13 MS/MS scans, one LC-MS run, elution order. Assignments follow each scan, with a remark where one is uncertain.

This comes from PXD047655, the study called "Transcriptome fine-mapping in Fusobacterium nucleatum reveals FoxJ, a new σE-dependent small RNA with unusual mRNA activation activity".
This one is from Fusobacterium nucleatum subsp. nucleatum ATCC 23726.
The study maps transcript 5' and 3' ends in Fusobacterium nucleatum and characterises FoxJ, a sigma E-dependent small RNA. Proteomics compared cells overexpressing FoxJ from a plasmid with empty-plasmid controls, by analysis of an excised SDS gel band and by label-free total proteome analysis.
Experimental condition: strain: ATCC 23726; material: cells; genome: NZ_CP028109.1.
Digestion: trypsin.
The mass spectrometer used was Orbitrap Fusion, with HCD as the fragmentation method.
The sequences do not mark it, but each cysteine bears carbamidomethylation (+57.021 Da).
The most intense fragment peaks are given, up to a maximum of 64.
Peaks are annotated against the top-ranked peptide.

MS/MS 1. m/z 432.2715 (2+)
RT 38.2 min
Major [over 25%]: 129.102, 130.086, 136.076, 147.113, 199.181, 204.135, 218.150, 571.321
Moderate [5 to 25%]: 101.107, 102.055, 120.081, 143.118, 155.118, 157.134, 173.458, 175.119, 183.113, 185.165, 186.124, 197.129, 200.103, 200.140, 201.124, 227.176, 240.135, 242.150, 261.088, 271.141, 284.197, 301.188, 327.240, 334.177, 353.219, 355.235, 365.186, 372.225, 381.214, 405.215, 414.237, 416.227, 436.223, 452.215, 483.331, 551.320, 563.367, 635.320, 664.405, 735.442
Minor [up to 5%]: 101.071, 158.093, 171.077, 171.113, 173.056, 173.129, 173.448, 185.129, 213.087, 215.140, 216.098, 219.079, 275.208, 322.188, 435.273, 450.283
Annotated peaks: y1+ +K 147.113, y2+ +A 218.150, y3+ +Y 381.214, y5+ +GI 551.320, y6+ +I 664.405, y7+ +A 735.442, b2+ +KA 200.140, b5+ +IGI 483.331, y1-H2O+ 129.102, y1-NH3+ 130.086, y2-NH3+ 201.124, b2-NH3+ 183.113, b4-NH3+ 353.219, a1+ 101.107, int AIG 242.150, int IGI 284.197, int GIY 334.177, int AIGI 355.235, int GIYA 405.215, immonium Y 136.076
Top candidate: KAIGIYAK - near certain
Calculated monoisotopic mass: 862.5276 Da; Matched intensity: 53%; Cleavages seen: 6 of 7; Protein match: Outer membrane autotransporter barrel domain protein (HMPREF0397_1639, D5REK4); Residues: 1501-1508; Species: Fusobacterium nucleatum

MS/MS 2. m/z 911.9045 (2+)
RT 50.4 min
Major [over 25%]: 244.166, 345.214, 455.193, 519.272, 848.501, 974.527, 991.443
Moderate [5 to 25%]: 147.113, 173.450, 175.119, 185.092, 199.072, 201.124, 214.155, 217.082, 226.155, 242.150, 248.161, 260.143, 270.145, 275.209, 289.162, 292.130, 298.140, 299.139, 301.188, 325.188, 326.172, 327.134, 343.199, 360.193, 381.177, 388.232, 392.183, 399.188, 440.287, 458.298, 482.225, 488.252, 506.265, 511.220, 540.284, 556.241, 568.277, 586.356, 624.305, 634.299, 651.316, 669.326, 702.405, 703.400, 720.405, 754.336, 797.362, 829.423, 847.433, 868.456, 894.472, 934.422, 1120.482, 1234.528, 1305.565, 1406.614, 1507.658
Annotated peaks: y1+ +R 175.119, y2+ +N 289.162, y3+ +V 388.232, y4+ +M 519.272, y5+ +D 634.299, y6+ +Y 797.362, y7+ +H 934.422, y8+ +G 991.443, y9+ +E 1120.482, y10+ +N 1234.528, y11+ +A 1305.565, y12+ +T 1406.614, y13+ +T 1507.658, y13++ 754.336, b2+ +ES 217.082, b2-H2O+ 199.072, b3-H2O+ 298.140, b4-H2O+ 399.188
Top candidate: ESVTTANEGHYDMVNR - near certain
Calculated monoisotopic mass: 1821.7952 Da; Matched intensity: 25%; Cleavages seen: 14 of 15; Protein match: Organic solvent tolerance-like N-terminal domain-containing protein (HMPREF0397_0632, D5RBP7); Residues: 855-870; Species: Fusobacterium nucleatum

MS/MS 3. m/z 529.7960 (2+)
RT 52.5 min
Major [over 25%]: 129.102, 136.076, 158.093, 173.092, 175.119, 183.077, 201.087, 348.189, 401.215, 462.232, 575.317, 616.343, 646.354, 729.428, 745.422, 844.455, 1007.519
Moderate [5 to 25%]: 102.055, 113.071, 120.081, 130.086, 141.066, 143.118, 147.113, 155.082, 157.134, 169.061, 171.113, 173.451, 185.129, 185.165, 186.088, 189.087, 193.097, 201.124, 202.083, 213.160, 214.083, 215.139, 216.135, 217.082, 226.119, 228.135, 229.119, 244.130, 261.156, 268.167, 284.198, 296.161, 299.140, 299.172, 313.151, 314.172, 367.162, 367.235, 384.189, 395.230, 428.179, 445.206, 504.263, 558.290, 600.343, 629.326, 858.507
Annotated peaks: y1+ +K 147.113, y2+ +N 261.156, y3+ +S 348.189, y4+ +N 462.232, y5+ +L 575.317, y6+ +A 646.354, y7+ +V 745.422, y8+ +I 858.507, b2+ +EA 201.087, b3+ +I 314.172, y1-H2O+ 129.102, y1-NH3+ 130.086, y2-NH3+ 244.130, y4-NH3+ 445.206, y5-NH3+ 558.290, y6-NH3+ 629.326, b2-H2O+ 183.077, b3-H2O+ 296.161, b4-H2O+ 395.230, a1+ 102.055, a2+ 173.092, int VA-CO 143.118, int AI-CO 157.134, int VA 171.113, int AI 185.129, int IV-CO 185.165, int NS 202.083, int IV 213.160, int LN 228.135, int AIV 284.198, int ALN 299.172
Top candidate: EAIVALNSNK - near certain
Calculated monoisotopic mass: 1057.5768 Da; Matched intensity: 58%; Cleavages seen: 8 of 9; Protein match: Transporter, MotA/TolQ/ExbB proton channel family protein (HMPREF0397_1028, D5RCU3); Residues: 58-67; Species: Fusobacterium nucleatum
Probably mixed in: NASSGYYDLSKPER (3+, m/z 529.59): y1+ 175.119, b2+ 186.088, y3+ 401.215, y5+ 616.343, y6+ 729.428, y7+ 844.455, y8+ 1007.519

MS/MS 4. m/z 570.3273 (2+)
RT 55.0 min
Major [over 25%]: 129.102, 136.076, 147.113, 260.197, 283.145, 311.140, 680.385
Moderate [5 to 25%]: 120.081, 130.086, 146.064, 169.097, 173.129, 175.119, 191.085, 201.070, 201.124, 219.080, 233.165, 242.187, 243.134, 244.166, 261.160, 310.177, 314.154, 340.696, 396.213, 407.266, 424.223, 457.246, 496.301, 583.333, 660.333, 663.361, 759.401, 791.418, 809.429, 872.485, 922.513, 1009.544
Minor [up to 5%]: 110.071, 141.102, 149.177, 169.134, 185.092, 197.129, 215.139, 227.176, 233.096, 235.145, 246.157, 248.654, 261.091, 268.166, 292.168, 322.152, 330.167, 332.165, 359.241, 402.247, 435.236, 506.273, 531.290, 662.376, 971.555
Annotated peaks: y1+ +R 175.119, y5+ 531.290, y6+ +E 660.333, y7+ +V 759.401, y8+ +I 872.485, y9+ +V 971.555, b2+ +AP 169.097, b3+ +V 268.166, a2+ 141.102
Top candidate: APVIVETSAPR - very likely
Calculated monoisotopic mass: 1138.6346 Da; Matched intensity: 6%; Cleavages seen: 6 of 10; Protein match: Alpha-2-macroglobulin family protein (HMPREF0397_0223, D5RAI8); Residues: 1008-1018; Species: Fusobacterium nucleatum
Probably mixed in: MSLEPSHLAR (2+, m/z 570.80): b2+ 219.080, y2+ 246.157, b3+ 332.165, y3+ 359.241, y4+ 496.301, y5+ 583.333, y6+ 680.385, y7+ 809.429, y8+ 922.513, y9+ 1009.544

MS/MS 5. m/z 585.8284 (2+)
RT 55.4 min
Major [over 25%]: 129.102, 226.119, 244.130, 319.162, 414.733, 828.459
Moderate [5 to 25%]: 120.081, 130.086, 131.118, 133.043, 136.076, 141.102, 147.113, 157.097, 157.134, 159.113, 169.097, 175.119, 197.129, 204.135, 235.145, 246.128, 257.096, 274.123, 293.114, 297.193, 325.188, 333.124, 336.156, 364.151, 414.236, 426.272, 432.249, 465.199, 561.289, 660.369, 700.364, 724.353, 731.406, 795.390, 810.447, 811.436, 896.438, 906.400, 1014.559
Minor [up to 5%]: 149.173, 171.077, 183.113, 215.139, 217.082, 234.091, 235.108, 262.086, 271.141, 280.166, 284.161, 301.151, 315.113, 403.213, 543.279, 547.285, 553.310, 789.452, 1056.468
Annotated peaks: y1+ +K 147.113, y4+ +DRE 547.285, y5+ +L 660.369, y6+ +A 731.406, y7+ +P 828.459, y7++ 414.733, y9+ +SV 1014.559, b2+ +GV 157.097, b3+ +S 244.130, y1-NH3+ 130.086, y7-H2O+ 810.447, y7-NH3+ 811.436, b3-H2O+ 226.119, b4-H2O+ 325.188, a2+ 129.102, int PA-CO 141.102, int PA 169.097, int VP 197.129, int SVP 284.161, int PALDR 553.310
Top candidate: GVSVPALDREK - near certain
Calculated monoisotopic mass: 1169.6404 Da; Matched intensity: 46%; Cleavages seen: 7 of 10; Protein match: V-type ATP synthase alpha chain (ntpA, D5RFM7); Residues: 105-115; Species: Fusobacterium nucleatum
Probably mixed in: ICTAYEIDGK (2+, m/z 585.28): y2+ 204.135, b2+ 274.123, y3+ 319.162, y4+ 432.249, y5+ 561.289, y6+ 724.353, y7+ 795.390, y8+ 896.438, y9+ 1056.468

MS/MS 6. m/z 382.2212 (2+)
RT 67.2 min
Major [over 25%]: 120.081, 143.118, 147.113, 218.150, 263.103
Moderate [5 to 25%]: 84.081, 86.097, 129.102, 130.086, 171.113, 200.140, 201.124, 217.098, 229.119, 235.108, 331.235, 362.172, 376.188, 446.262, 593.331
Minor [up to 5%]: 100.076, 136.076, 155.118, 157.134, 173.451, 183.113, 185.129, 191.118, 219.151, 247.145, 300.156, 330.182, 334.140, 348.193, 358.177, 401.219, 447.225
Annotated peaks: y1+ +K 147.113, y2+ +A 218.150, y3+ +L 331.235, y4+ +D 446.262, y5+ +F 593.331, b2+ +AV 171.113, y1-H2O+ 129.102, y1-NH3+ 130.086, y2-H2O+ 200.140, y2-NH3+ 201.124, a2+ 143.118, int LA-CO 157.134, int LA 185.129, int VF-CO 219.151, int DL 229.119, int FD-CO 235.108, int VF 247.145, int FD 263.103, int DLA 300.156, int VFD 362.172, int FDL 376.188, int FDLA 447.225, immonium K-NH3 84.081, immonium L/I 86.097, immonium F 120.081
Top candidate: AVFDLAK - near certain
Calculated monoisotopic mass: 762.4276 Da; Matched intensity: 95%; Cleavages seen: 5 of 6; Protein match: Large ribosomal subunit protein uL10 (rplJ, Q8RHI4); Residues: 94-100; Species: Fusobacterium nucleatum

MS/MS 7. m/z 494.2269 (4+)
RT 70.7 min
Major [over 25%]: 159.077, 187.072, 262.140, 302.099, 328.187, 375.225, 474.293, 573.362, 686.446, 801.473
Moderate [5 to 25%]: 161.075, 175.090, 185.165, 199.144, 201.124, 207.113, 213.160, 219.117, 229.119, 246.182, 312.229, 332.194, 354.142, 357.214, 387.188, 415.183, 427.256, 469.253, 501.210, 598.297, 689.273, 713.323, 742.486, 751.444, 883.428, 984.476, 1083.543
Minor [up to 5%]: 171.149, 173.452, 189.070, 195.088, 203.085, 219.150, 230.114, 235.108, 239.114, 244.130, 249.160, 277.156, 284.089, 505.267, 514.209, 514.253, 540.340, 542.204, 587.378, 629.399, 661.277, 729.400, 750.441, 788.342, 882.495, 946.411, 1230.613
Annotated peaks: y3+ +GQK 332.194, y4+ +H 469.253, y5+ +E 598.297, y6+ +D 713.323, y8+ +GL 883.428, y9+ +T 984.476, y10+ +V 1083.543, y11+ +F 1230.613, b2+ +AM 203.085, a2+ 175.090
Top candidate: AMGMDTHFVTGLDEHGQK - very likely
Calculated monoisotopic mass: 1972.8771 Da; Matched intensity: 9%; Cleavages seen: 9 of 17; Protein match: Methionine--tRNA ligase (metG, Q8RE57); Residues: 38-55; Species: Fusobacterium nucleatum
Probably mixed in: DADLVVLDK (2+, m/z 494.27): b2+ 187.072, y2+ 262.140, b3+ 302.099, y3+ 375.225, b4+ 415.183, y4+ 474.293, b5+ 514.253, y5+ 573.362, y6+ 686.446, y7+ 801.473

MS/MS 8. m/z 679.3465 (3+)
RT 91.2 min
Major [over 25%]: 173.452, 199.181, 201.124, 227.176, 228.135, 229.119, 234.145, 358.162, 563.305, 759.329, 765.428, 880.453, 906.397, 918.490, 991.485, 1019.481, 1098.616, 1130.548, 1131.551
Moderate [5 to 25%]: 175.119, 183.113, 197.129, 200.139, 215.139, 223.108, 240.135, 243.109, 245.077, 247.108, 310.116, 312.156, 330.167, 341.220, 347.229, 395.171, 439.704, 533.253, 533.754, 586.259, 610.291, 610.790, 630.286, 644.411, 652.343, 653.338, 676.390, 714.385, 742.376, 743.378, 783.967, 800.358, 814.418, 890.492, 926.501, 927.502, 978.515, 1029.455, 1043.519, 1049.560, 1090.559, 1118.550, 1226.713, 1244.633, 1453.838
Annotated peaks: y2+ +SK 234.145, y3+ +I 347.229, y5+ +SE 563.305, y6+ +L 676.390, y8+ +NQ 918.490, b5+ 630.286, b6+ +E 759.329, b7+ +F 906.397, b8+ +L 1019.481, b9+ +V 1118.550, a8+ 991.485, a9+ 1090.559, int LSE-H2O 312.156, int LSE 330.167
Top candidate: TEERNEFLVNQLSEISK - near certain
Calculated monoisotopic mass: 2035.0222 Da; Matched intensity: 26%; Cleavages seen: 9 of 16; Protein match: Chromosome partition protein Smc (smc, Q8REH4); Residues: 454-470; Species: Fusobacterium nucleatum
Probably mixed in: IDEIINIKPEIDRVEIK (3+, m/z 679.73): b2+ 229.119, b3+ 358.162, y5+ 644.411, y9+ 1098.616, y10+ 1226.713, y12+ 1453.838

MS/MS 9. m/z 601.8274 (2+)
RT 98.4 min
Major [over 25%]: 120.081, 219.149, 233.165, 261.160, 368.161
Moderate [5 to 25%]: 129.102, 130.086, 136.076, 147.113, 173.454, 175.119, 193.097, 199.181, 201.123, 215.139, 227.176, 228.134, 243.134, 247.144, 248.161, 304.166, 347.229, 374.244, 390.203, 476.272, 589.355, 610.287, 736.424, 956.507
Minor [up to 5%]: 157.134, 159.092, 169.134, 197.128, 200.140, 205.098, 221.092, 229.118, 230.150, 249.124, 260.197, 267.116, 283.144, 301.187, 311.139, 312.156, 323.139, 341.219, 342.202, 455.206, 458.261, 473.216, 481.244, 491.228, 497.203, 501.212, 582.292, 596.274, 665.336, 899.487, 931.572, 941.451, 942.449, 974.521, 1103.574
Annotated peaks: y1+ +K 147.113, y2+ +T 248.161, y3+ +V 347.229, y4+ +E 476.272, y5+ +I 589.355, y6+ +F 736.424, y7+ +Y 899.487, y8+ +G 956.507, y9+ +F 1103.574, b2+ +VF 247.144, b3+ +G 304.166, y1-H2O+ 129.102, y1-NH3+ 130.086, y2-H2O+ 230.150, y4-H2O+ 458.261, a2+ 219.149, int GY-CO 193.097, int VT 201.123, int FG 205.098, int IE-CO 215.139, int GY 221.092, int EV 229.118, int FI-CO 233.165, int IE 243.134, int FI 261.160, int YF-CO 283.144, int YF 311.139, int IEV 342.202, int FGY 368.161, int FIE 390.203, int GYFI 481.244, immonium F 120.081, immonium Y 136.076
Top candidate: VFGYFIEVTK - near certain
Calculated monoisotopic mass: 1201.6383 Da; Matched intensity: 78%; Cleavages seen: 9 of 9; Protein match: DNA mismatch repair protein MutS (mutS, Q8RFK2); Residues: 493-502; Species: Fusobacterium nucleatum

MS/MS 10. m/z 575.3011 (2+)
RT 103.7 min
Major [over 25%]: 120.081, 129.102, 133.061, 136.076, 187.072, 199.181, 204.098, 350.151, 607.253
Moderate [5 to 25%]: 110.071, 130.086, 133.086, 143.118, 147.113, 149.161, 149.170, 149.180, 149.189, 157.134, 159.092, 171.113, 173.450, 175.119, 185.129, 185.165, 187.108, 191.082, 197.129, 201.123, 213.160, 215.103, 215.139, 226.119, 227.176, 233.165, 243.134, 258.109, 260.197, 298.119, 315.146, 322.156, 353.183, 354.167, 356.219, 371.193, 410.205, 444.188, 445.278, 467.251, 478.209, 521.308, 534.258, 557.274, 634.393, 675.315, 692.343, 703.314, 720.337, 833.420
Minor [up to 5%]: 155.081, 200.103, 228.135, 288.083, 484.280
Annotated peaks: y1+ +N 133.061, y2+ +A 204.098, b2+ +YW 350.151, b3+ +Q 478.209, b4+ +E 607.253, b5+ +I 720.337, b6+ +L 833.420, y2-NH3+ 187.072, b5-NH3+ 703.314, a2+ 322.156, a5+ 692.343, int IA-CO 157.134, int IA 185.129, int IL-CO 199.181, int EI-CO 215.139, int IL 227.176, int EI 243.134, int QE 258.109, int WQ 315.146, int QEI-H2O 353.183, int EIL 356.219, int QEI 371.193, int WQE 444.188, int QEIL 484.280, int WQEI 557.274, immonium Y 136.076, immonium W 159.092
Top candidate: YWQEILIAN - near certain
Calculated monoisotopic mass: 1148.5866 Da; Matched intensity: 62%; Cleavages seen: 7 of 8; Protein match: ABC transporter, solute-binding protein (potD, D5RAM6); Residues: 334-342; Species: Fusobacterium nucleatum

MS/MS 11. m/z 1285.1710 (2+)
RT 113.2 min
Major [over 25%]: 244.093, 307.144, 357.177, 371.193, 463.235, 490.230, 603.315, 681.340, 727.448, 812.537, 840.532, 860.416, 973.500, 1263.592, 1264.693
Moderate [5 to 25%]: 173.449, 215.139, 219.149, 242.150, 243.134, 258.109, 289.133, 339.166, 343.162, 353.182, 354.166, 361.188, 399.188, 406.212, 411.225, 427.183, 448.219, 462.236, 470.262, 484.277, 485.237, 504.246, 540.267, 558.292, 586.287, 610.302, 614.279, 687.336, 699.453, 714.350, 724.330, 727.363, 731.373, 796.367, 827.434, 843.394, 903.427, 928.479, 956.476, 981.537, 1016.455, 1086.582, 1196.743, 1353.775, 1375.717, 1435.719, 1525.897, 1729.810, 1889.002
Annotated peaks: y2+ +CK 307.144, y3+ +V 406.212, y4+ +G 463.235, y5+ +F 610.302, y6+ +A 681.340, y7+ +D 796.367, y9+ +GY 1016.455, y16+ 1729.810, b7+ 727.448, b8+ +I 840.532, b13+ 1353.775, b18+ 1889.002, y2-H2O+ 289.133, a7+ 699.453, a8+ 812.537
Top candidate: RGLTSVIIPSTVESIGYDAFGVCK - very likely
Calculated monoisotopic mass: 2568.3258 Da; Matched intensity: 34%; Cleavages seen: 10 of 23; Protein match: Leucine-rich repeat domain-containing protein (HMPREF0397_0753, D5RC18); Residues: 60-83; Species: Fusobacterium nucleatum

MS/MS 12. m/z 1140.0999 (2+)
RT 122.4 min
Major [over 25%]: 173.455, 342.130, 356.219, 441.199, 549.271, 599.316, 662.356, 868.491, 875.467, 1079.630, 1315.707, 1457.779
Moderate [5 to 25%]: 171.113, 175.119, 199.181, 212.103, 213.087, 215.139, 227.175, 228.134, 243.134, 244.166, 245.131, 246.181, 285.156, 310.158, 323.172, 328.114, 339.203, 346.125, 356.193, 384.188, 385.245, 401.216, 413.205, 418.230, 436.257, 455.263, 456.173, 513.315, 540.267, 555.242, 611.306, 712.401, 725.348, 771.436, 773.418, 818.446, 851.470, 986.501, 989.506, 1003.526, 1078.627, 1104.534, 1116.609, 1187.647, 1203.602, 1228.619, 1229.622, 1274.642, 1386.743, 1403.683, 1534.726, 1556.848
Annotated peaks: y7+ 771.436, y8+ +P 868.491, y10+ +PL 1078.627, b3+ +DTE 346.125, y8-NH3+ 851.470, b3-H2O+ 328.114, y10+ 13C 1079.630
Top candidate: DTEVDGIMINLPLPPQINATK - toss-up

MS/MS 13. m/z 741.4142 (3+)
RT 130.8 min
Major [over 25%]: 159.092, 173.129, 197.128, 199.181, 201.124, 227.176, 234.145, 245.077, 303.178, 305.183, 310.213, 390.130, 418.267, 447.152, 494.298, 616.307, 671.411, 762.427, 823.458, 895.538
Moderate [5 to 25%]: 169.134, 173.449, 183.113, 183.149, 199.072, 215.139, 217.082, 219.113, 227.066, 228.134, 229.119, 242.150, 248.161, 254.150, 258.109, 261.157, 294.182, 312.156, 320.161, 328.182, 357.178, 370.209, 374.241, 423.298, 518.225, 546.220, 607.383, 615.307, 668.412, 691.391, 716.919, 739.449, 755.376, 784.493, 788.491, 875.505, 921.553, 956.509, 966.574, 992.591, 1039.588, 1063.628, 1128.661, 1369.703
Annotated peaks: y2+ +SK 234.145, y3+ +A 305.183, y4+ +I 418.267, y7+ +PGV 671.411, y8+ +L 784.493, y9+ +H 921.553, y10+ +A 992.591, y11+ +A 1063.628, y16++ 716.919, b2+ +ED 245.077, y4-NH3++ 201.124, b2-H2O+ 227.066, b3-H2O+ 390.130, b4-H2O+ 447.152, b5-H2O+ 546.220, a2+ 217.082, int IAG 242.150, int PGV 254.150, int YGV 320.161
Top candidate: EDYGVIIAGAGLAAHLPGVIASK - very likely
Calculated monoisotopic mass: 2221.2107 Da; Matched intensity: 36%; Cleavages seen: 10 of 22; Protein match: N5-carboxyaminoimidazole ribonucleotide mutase (purE, D5RA31); Residues: 54-76; Species: Fusobacterium nucleatum